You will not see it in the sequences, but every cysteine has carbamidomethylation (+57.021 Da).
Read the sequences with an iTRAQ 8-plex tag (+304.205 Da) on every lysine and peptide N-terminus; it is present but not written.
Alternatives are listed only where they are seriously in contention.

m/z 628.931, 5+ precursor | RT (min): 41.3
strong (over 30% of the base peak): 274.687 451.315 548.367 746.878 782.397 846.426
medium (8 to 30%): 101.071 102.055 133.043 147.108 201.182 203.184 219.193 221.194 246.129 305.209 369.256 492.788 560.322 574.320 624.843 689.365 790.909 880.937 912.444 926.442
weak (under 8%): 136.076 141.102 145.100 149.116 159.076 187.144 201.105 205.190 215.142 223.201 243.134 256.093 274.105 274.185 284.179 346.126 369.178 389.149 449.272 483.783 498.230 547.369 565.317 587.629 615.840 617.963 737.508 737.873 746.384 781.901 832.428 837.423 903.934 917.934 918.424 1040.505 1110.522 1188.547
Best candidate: KCSYTEDAQCIDGTIEIPK (confident)
Elemental formula: C114[13C]21H222N33[15N]3O44S2
Backbone bonds with an ion: 13 of 18
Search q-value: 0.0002
From protein: Beta-2-glycoprotein 1 (APOH, A0A452FXZ3)
Position in protein: 316-334
Taxon: Capra hircus
Order not shown by the fragments: I11-D12, G13-I17
Ion assignments: {"101.071": "imm. Q", "102.055": "imm. E", "133.043": "imm. C(cam)", "136.076": "imm. Y", "159.076": "GT internal", "243.134": "IE internal", "274.687": "y2(2+)", "305.209": "intact tag", "369.256": "b1(2+)", "389.149": "CID internal", "449.272": "b2(2+)", "451.315": "y1", "483.783": "b3-18(2+)", "492.788": "b3(2+)", "548.367": "y2", "565.317": "b4-18(2+)", "574.320": "b4(2+)", "615.840": "b5-18(2+)", "624.843": "b5(2+)", "689.365": "b6(2+)", "737.508": "b1", "737.873": "b7-18(2+)", "746.878": "b7(2+)", "782.397": "b8(2+)", "837.423": "b9-18(2+)", "846.426": "b9(2+)", "917.934": "b10-17(2+)", "926.442": "b10(2+)", "1040.505": "b12(2+)", "1110.522": "b14-18(2+)"}

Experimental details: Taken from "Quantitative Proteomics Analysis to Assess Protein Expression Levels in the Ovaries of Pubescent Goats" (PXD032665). The sample derives from Capra hircus. Sample conditions: strain: Anhui white goat; material: ovary; itraq mix: prepubertal and pubertal ovaries. The enzyme used for digestion was trypsin. MS instrument: Q Exactive HF.